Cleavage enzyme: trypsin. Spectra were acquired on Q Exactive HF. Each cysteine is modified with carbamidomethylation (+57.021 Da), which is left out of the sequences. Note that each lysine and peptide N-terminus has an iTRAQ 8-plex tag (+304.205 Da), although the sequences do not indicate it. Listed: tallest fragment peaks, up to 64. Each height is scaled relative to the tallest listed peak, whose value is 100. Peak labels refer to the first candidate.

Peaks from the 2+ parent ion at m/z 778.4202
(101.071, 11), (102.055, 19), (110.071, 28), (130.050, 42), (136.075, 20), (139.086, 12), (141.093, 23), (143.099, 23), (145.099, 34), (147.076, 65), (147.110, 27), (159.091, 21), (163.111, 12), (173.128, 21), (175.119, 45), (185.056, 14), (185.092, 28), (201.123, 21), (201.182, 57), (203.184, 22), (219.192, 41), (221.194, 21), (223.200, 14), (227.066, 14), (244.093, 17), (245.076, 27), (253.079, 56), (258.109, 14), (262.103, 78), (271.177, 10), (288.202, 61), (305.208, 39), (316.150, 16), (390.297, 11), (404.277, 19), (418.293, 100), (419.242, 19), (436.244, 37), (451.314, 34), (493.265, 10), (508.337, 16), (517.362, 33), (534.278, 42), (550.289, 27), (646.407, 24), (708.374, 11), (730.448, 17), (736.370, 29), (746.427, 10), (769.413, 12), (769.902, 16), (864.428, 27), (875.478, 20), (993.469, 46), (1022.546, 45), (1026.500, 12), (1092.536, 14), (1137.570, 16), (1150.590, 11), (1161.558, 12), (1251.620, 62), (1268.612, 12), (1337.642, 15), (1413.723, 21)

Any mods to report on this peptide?
No reportable modification.

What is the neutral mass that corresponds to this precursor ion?
Computed: 1554.826 Da. Method: (m/z − 1.00728) × 2.

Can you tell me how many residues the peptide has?
Peptide length = 10 residues.

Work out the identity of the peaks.
102.06 -> Imm-E | 136.08 -> Imm-Y | 175.12 -> y1 | 271.18 -> y2-NH3 | 288.20 -> y2 | 534.28 -> b2 | 730.45 -> y6 | 769.41 -> parent-H2O^2+ | 769.90 -> parent-NH3^2+ | 1022.55 -> y8 | 1026.50 -> b6 | 1137.57 -> y9 | 1251.62 -> b8-NH3 | 1268.61 -> b8

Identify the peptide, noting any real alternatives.
NDYESLLEIR, 99%

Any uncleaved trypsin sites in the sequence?
It has none.

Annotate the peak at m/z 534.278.
m/z 534.278 is labelled b2, which refers to the first 2 residues (ND), charge 1+.